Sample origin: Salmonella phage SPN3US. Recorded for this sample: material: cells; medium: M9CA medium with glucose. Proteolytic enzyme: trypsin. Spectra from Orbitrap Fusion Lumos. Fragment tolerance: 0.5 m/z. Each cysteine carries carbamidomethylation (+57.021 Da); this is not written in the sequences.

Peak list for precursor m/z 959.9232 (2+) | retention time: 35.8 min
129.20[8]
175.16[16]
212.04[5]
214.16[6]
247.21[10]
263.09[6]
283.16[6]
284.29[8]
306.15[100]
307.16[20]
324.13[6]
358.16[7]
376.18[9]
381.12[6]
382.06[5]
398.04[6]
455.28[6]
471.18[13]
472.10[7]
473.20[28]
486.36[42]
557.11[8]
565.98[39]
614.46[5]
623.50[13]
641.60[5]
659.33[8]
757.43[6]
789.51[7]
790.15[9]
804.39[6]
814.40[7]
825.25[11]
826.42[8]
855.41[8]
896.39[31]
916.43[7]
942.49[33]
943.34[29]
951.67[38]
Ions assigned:
175.16  y1 +R
306.15  y2 +M
659.33  y5 +HTD
565.98  y9++
623.50  y10++ +N[Deamidated]
790.15  y13++ +GYI
212.04  b2 +NP
398.04  b4 +EG
789.51  b7 +YIN[Deamidated]
324.13  b3-NH3
381.12  b4-NH3
Likeliest peptide: NPEGYIN[Deamidated]GREEHTDMR (95%)
Calculated monoisotopic mass: 1917.8275 Da
Mass error: +2.2 ppm
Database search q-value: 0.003
From protein: dihydrofolate reductase (SPN3US_0058, G5DEF1)
Neutral mass: 1917.832 Da